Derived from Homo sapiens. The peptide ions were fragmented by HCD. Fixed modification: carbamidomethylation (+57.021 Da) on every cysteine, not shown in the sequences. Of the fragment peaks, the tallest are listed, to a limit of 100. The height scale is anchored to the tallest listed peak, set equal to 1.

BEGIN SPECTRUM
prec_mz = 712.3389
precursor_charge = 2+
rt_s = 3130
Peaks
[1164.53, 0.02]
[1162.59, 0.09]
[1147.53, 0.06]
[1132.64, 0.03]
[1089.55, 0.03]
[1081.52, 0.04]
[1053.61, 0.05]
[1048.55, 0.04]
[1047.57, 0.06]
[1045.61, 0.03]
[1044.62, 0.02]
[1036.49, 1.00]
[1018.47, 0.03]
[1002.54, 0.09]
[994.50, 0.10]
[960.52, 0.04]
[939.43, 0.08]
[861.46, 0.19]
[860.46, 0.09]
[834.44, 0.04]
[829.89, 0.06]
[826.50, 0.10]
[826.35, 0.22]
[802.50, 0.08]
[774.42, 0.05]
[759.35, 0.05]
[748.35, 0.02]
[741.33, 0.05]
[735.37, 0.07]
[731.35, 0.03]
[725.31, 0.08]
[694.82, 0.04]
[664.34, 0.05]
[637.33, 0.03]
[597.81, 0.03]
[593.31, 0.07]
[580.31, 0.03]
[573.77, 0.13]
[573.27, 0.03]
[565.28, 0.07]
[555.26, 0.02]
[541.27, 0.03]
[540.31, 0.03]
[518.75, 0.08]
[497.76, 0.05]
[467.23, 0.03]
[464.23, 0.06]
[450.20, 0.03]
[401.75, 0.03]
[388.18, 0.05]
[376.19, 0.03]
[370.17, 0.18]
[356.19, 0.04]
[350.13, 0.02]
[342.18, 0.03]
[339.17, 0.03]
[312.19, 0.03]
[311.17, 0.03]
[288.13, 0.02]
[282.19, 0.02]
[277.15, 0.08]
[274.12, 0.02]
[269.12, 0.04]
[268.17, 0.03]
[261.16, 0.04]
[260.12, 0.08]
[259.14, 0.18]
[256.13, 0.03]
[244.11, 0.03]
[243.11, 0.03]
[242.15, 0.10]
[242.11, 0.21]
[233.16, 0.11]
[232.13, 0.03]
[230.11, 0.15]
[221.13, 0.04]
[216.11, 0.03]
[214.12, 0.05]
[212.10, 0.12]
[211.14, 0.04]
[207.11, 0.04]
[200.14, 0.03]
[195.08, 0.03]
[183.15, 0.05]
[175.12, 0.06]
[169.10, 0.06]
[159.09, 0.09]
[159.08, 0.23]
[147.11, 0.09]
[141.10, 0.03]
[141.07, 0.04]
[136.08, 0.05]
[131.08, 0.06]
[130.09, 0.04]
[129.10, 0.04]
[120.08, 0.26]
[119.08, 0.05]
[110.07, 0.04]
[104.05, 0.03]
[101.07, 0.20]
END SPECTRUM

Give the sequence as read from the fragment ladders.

In neutral form, the 2+ precursor at m/z 712.3389 has a mass of 1422.663 Da.

The y series is read from the C-terminus and starts from water plus a proton (19.018):
y1 147.11: +128.09 = K
y3 464.23: +317.12 = a mass that would fit M + W
y4 565.28: +101.05 = T
y5 725.31: +160.03 = C(+57.02)
y6 826.35: +101.04 = T
y7 939.43: +113.08 = L/I
y8 1036.49: +97.06 = P
Beyond the last y ion, up to the whole peptide (MH+): 387.18 = a gap, not read here

b series (read from the N-terminus; start 1.007, a proton):
b2 159.08: +158.07 = a mass that would fit A + S, or G + T
b3 260.12: +101.04 = T
b4 388.18: +128.06 = Q

Sequence with mass gaps: <158.07>TQPLTCT<317.12>K. I and L are not distinguished.

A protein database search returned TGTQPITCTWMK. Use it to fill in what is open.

- TG: calculated 158.069, observed 158.07
- WM: calculated 317.120, observed 317.12
The peptide's calculated mass is 1422.664 Da.

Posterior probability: 0.99
Peak identities:
y1	147.11
y3	464.23
y4	565.28
y5	725.31
y6	826.35
y7	939.43
y8	1036.49
y8^2+	518.75
b2	159.08
b3	260.12
b4	388.18
y1-H2O	129.10
y1-NH3	130.09
y8-H2O	1018.47
y9-NH3	1147.53
y9-H2O^2+	573.77
b2-H2O	141.07
b3-H2O	242.11
b4-H2O	370.17
b5-H2O	467.23
b6-H2O	580.31
a2	131.08
a3	232.13
PI-CO internal	183.15
PI internal	211.14
TQ-H2O internal	212.10
TQ internal	230.11
TW internal	288.13
PIT internal	312.19
PITCT internal	573.27
PITCTW internal	759.35
imm(Q)	101.07
imm(M)	104.05
imm(W)	159.09